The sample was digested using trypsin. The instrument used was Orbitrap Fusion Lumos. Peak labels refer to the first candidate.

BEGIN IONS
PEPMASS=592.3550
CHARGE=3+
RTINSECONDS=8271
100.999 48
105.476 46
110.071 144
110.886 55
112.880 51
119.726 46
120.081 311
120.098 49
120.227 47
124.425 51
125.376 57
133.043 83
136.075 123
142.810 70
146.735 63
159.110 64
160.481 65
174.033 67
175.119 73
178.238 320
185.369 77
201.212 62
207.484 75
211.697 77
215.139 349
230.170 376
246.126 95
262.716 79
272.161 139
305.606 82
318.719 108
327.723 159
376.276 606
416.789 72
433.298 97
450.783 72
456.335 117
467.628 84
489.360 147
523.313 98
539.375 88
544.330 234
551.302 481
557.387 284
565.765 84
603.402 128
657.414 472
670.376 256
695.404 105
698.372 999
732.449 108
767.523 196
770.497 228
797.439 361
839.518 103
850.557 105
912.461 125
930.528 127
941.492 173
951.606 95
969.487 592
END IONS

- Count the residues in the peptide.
  It contains 11 residues.

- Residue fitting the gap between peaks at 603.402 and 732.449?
  The difference is 129.047, which corresponds to glutamate (E), residue mass 129.043.

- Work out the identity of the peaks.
  - y1, 376.28
- b4, 657.41
- cleaved tag, 230.17
- b3, 544.33
- b5, 770.50
- y2, 489.36
- y3, 603.40
- b6, 930.53
- y4, 732.45
- imm. C(cam), 133.04

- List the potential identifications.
  [TMT6plex]-VSQLLC[Carbamidomethyl]LENIK[TMT6plex] (prob. 0.99)